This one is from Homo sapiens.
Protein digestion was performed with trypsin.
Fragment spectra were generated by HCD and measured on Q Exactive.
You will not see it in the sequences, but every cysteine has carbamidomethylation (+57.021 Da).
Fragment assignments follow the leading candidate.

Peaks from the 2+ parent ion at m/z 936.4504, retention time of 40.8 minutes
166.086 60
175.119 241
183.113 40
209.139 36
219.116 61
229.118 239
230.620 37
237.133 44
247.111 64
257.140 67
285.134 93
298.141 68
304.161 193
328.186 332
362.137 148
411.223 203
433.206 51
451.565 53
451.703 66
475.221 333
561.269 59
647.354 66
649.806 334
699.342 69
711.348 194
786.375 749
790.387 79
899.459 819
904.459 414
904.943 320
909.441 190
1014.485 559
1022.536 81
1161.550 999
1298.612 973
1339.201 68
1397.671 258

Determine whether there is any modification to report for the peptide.
Yes, the peptide carries oxidation on M4.

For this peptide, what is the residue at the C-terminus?
It is arginine (R).

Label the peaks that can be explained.
175.12 y1 +R, 304.16 y2 +E, 433.21 y3 +E, 561.27 y4 +Q, 786.38 y6 +PQ, 899.46 y7 +L, 1014.49 y8 +D, 1161.55 y9 +F, 1298.61 y10 +H, 649.81 y10²⁺, 1397.67 y11 +V, 699.34 y11²⁺, 229.12 b2 +ID, 328.19 b3 +V, 475.22 b4 +M(ox), 711.35 b6 +VH, 411.22 b4-CH4SO, 647.35 b6-CH4SO, 909.44 b8-CH4SO, 1022.54 b9-CH4SO, 209.14 int(VH-CO), 219.12 int(VM(ox)-CO), 237.13 int(VH), 247.11 int(VM(ox)), 257.14 int(HF-CO), 285.13 int(HF), 362.14 int(DVM(ox))

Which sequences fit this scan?
* IDVM(ox)VHFDLPQQEER	99%

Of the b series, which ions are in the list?
b2, b3, b4 and b6.